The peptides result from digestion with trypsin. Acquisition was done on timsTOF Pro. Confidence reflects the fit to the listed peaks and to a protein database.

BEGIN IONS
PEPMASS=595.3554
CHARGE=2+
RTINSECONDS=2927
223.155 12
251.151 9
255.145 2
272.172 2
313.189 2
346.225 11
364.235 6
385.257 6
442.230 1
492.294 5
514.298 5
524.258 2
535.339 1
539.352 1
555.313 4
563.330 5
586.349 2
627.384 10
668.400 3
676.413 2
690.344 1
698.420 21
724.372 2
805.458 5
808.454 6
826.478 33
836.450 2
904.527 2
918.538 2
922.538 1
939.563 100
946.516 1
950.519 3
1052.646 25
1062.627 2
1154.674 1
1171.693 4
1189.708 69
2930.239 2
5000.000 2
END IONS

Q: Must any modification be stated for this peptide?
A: No, nothing to report.

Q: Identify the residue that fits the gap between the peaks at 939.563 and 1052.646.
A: The interval measures 113.083 and matches leucine or isoleucine (L/I), residue mass 113.084.

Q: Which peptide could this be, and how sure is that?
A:
* HILQALEIPR (confidence 0.99)

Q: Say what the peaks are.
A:
a2+: 223.155
b2+: 251.151
y2-NH3+: 255.145
y2+: 272.172
internal LQA: 313.189
b3-H2O+: 346.225
b3+: 364.235
y3+: 385.257
internal QALE: 442.230
b4+: 492.294
y4+: 514.298
a5+: 535.339
b5+: 563.330
precursor-H2O++: 586.349
y5+: 627.384
b6+: 676.413
y6+: 698.420
b7+: 805.458
y7+: 826.478
b8+: 918.538
y8-NH3+: 922.538
y8+: 939.563
y9+: 1052.646
precursor+: 1189.708

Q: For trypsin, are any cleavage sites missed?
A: No.